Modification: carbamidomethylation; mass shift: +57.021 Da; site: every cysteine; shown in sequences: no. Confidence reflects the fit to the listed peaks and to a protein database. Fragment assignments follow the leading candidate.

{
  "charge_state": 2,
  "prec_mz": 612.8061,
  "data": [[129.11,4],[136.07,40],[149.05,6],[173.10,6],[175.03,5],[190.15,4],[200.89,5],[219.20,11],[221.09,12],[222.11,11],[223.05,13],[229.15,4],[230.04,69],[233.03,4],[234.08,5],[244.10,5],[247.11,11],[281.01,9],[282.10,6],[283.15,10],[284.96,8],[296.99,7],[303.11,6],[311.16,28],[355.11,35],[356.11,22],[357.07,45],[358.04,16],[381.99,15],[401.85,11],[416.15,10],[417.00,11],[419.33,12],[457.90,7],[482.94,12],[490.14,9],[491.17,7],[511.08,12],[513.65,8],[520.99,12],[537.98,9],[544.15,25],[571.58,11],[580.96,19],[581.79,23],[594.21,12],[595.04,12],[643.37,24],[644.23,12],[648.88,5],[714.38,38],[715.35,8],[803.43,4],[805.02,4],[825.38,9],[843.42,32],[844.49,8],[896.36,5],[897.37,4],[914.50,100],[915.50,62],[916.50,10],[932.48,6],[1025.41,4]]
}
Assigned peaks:
- 914.50: y8
- 915.50: y8 iso1
- 714.38: y6
- 843.42: y7
- 311.16: b2
- 544.15: y4
- 643.37: y5
- 381.99: b3
- 644.23: y5 iso1
- 511.08: b4
- 416.15: y3
- 283.15: a2
- 825.38: y7-H2O
- 844.49: y7 iso1
- 715.35: y6 iso1
- 457.90: y8++
- 303.11: y2
- 896.36: y8-H2O
- 175.03: y1
Candidates:
  YM[Oxidation]AEAVQLQR: confident, 99%
Backbone bonds with an ion: 8 of 9
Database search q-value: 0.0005
Precursor neutral mass: 1223.598 Da
Order taken from the database: Y1-M2

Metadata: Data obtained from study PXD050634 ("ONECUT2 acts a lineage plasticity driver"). Sample species: Homo sapiens. Recorded for this sample: treatment: Myc-Trap pull-down (bait ONECUT2-myc); extract: Myc-Trap immunoprecipitate, in-gel tryptic digest. Cleavage enzyme: trypsin. The experiment used Orbitrap Fusion Lumos as its mass spectrometer. Fragments were measured at unit resolution, so match them within 0.5 m/z.